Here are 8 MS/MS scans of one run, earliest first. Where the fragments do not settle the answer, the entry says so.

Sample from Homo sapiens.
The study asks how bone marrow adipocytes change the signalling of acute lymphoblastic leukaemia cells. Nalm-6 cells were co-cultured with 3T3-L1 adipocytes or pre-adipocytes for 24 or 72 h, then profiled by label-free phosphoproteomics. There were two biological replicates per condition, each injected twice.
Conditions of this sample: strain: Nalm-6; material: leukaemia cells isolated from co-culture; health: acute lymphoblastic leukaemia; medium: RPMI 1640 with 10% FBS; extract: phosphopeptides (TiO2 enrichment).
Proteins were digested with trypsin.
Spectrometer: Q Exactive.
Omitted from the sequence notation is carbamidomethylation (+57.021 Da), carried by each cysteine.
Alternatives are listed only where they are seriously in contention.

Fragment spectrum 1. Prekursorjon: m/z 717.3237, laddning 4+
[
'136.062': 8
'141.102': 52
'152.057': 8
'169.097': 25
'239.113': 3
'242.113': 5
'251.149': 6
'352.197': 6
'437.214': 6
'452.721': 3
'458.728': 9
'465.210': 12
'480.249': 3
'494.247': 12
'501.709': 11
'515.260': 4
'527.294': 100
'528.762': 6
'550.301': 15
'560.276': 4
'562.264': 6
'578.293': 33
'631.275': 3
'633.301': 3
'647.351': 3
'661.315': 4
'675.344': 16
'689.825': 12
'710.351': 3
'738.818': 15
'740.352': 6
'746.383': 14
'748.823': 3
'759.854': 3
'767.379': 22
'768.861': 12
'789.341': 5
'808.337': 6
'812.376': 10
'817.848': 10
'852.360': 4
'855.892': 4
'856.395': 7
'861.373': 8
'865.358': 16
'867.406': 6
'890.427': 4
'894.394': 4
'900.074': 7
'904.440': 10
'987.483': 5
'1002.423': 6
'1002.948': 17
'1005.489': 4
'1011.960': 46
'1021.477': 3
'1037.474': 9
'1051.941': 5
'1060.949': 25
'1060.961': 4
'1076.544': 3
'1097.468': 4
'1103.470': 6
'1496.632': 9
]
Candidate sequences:
  APPQTHLPSGASSGTGSASATHGGGS(ph)PPGTR isolated at M+1, 90%
Modified residues: phosphorylation on S26 | Molecular formula: C114H182N39O46P | Share of listed intensity explained: 66%
Peaks accounted for:
a2: 141.102
b2: 169.097
int(TH): 239.113
int(PSG): 242.113
int(HL): 251.149
int(THL): 352.197
y10-H3PO4²⁺: 452.721
y10²⁺: 501.709
y5: 527.294
y13²⁺: 631.275
y15-H3PO4²⁺: 661.315
y16-H3PO4²⁺: 689.825
y8-H3PO4: 710.351
y16²⁺: 738.818
y17-H3PO4²⁺: 740.352
b17²⁺: 767.379
y18-H3PO4²⁺: 768.861
y17²⁺: 789.341
y8: 808.337
y19-H3PO4²⁺: 812.376
y18²⁺: 817.848
y19-H2O²⁺: 852.360
y20-H3PO4²⁺: 855.892
y20-H3PO4²⁺ iso1: 856.395
y19²⁺: 861.373
y9: 865.358
y10-H3PO4: 904.440
y10: 1002.423
y11-H3PO4: 1005.489
y24-H3PO4²⁺: 1011.960
y24-H2O²⁺: 1051.941
y24²⁺: 1060.949
y12-H3PO4: 1076.544
y11: 1103.470

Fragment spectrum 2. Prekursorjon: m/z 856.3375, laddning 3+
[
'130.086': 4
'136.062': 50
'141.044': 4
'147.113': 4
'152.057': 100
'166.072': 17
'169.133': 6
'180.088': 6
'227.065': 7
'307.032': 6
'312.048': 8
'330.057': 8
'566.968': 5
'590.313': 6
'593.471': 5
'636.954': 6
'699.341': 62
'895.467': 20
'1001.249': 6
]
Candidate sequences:
  RPTETNPVTS(ph)NS(ph)DEECNETVK, 25%
  RPTETNPVT(ph)SNS(ph)DEECNETVK, 15%
  RPTETNPVT(ph)S(ph)NSDEECNETVK, 10%
  none of these, 50%
The fragments leave the site open.
Peaks accounted for under the best match:
y1-NH3: 130.086
y1: 147.113
y5: 590.313
b6: 699.341
b8: 895.467

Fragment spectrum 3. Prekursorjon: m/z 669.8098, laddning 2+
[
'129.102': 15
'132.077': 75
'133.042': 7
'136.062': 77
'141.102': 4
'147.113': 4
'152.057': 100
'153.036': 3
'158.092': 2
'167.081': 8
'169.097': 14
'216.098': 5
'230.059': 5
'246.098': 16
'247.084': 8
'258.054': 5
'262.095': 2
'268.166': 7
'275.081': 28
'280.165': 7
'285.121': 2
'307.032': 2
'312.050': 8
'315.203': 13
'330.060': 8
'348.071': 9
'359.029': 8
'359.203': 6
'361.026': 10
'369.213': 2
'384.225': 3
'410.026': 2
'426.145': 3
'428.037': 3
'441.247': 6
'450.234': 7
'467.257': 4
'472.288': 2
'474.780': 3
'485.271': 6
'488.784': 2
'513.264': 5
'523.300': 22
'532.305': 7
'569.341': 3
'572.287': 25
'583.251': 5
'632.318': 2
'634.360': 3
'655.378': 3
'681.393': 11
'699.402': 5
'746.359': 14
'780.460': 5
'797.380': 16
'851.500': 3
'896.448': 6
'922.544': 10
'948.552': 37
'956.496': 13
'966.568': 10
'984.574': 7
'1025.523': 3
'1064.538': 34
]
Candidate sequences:
  NCPAVTLTS(ph)PAK, 90%
  NCPAVTLT(ph)SPAK, 10%
The fragments leave the site open.
Modified residues: phosphorylation on S9 | Molecular formula: C53H92N15O21PS | Share of listed intensity explained: 22%
Peaks accounted for under the best match:
y1-H2O: 129.102
immonium C(cam): 133.042
y1: 147.113
a2: 247.084
b2-NH3: 258.054
b2: 275.081
y3: 315.203
y4-H3PO4: 384.225
b4-NH3: 426.145
y5-H3PO4: 485.271
y5: 583.251
y7-H3PO4: 699.402
y7: 797.380
y8: 896.448
y10-H3PO4: 966.568
y10: 1064.538

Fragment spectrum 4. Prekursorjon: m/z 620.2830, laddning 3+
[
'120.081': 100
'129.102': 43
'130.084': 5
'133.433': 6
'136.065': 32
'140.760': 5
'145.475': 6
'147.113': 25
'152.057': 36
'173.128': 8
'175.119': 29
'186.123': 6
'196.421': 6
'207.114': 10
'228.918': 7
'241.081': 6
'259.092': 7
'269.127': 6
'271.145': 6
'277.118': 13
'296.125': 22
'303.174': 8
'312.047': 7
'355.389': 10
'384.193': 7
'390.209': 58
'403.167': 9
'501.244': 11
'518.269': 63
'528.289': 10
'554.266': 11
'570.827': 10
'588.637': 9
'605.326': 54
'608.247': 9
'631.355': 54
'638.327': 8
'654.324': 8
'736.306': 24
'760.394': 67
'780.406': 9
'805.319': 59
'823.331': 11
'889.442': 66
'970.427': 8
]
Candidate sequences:
  KGS(ph)PSAQSFEELQSQR, 80%
  KGSPS(ph)AQSFEELQSQR, 20%
The fragments leave the site open.
Peaks accounted for under the best match:
immonium F: 120.081
y1: 175.119
b2: 186.123
int(EE-H2O): 241.081
int(EE): 259.092
int(FE): 277.118
y2: 303.174
y3: 390.209
b8-H2O²⁺: 403.167
y4-NH3: 501.244
y4: 518.269
b6: 608.247
y5: 631.355
b7-H3PO4: 638.327
b7: 736.306
y6: 760.394
b8-H2O: 805.319
b8: 823.331
y7: 889.442

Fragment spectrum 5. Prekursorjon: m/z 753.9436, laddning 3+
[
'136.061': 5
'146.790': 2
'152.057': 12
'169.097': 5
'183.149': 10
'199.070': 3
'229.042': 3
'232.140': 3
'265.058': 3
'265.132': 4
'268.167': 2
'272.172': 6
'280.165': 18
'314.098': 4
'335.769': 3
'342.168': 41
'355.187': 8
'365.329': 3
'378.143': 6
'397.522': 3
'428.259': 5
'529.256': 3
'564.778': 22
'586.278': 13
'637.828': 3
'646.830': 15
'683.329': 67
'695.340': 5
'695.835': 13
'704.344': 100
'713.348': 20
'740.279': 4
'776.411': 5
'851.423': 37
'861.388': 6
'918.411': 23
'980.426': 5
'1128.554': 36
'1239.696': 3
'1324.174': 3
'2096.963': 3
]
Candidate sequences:
  S(ph)EDEDSLEEAGS(ph)PAPGPCPR, 70%
  SEDEDS(ph)LEEAGS(ph)PAPGPCPR, 15%
The fragments leave the site open.
Peaks accounted for under the best match:
b2-H3PO4: 199.070
y4²⁺: 265.132
y2: 272.172
b3-H3PO4: 314.098
y6²⁺: 342.168
y4: 529.256
y5: 586.278
y6: 683.329
y8: 851.423

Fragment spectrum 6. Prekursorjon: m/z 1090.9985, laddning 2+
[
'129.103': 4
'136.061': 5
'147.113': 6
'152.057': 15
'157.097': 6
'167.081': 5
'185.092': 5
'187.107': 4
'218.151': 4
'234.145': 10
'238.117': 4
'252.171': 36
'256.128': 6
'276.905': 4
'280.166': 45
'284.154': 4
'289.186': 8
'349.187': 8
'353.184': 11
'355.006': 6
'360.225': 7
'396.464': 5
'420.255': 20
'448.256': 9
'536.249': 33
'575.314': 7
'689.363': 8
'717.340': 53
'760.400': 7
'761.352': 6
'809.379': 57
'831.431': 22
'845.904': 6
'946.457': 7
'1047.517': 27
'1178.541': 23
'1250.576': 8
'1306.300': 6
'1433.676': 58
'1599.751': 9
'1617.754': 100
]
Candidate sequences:
  VSS(ph)PLPSPSAMTDAANSQAAAK, 95%
Modified residues: phosphorylation on S3 | Molecular formula: C87H146N25O36PS | Share of listed intensity explained: 66%
Peaks accounted for:
y1-H2O: 129.103
y1: 147.113
int(PS-CO): 157.097
int(PS-H2O): 167.081
int(PS): 185.092
b2: 187.107
y2: 218.151
b3-H3PO4: 256.128
y3: 289.186
b4-H3PO4: 353.184
y4: 360.225
y6: 575.314
y7: 689.363
y15²⁺: 717.340
y8: 760.400
y17²⁺: 809.379
y9: 831.431
y10: 946.457
y11: 1047.517
y12: 1178.541
y15: 1433.676
y17-H2O: 1599.751
y17: 1617.754

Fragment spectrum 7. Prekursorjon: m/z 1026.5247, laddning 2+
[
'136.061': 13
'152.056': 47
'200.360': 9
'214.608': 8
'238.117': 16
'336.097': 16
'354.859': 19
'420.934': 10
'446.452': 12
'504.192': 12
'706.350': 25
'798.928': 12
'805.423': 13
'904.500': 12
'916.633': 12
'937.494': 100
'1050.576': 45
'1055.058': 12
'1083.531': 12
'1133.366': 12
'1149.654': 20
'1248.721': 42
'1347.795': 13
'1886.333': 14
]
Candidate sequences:
  LHKEMGQLIVQSAEDPEK, 60%
  none of these, 40%
Peaks accounted for:
b8: 937.494
b9: 1050.576
b10: 1149.654

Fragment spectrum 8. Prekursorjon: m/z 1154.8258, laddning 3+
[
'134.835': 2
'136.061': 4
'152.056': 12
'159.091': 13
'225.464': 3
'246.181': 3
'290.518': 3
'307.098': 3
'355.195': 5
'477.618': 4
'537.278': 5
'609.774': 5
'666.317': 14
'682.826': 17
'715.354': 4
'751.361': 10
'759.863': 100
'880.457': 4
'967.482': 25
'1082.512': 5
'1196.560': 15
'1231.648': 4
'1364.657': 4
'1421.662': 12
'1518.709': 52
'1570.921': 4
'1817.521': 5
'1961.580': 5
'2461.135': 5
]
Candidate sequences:
  S(ph)PTTS(ph)PIYHNGQDLSWPGPANDSTLEAQYR, 45%
  S(ph)PTTSPIYHNGQDLS(ph)WPGPANDSTLEAQYR, 5%
  S(ph)PTT(ph)SPIYHNGQDLSWPGPANDSTLEAQYR, 5%
  SPTT(ph)S(ph)PIYHNGQDLSWPGPANDSTLEAQYR, 5%
  none of these, 40%
The fragments leave the site open.
Peaks accounted for under the best match:
immonium W: 159.091
y4: 537.278
y5: 666.317
y12²⁺: 682.826
y14-NH3²⁺: 751.361
y14²⁺: 759.863
y7: 880.457
y8: 967.482
y9: 1082.512
y10: 1196.560
y12: 1364.657
y13: 1421.662
y14: 1518.709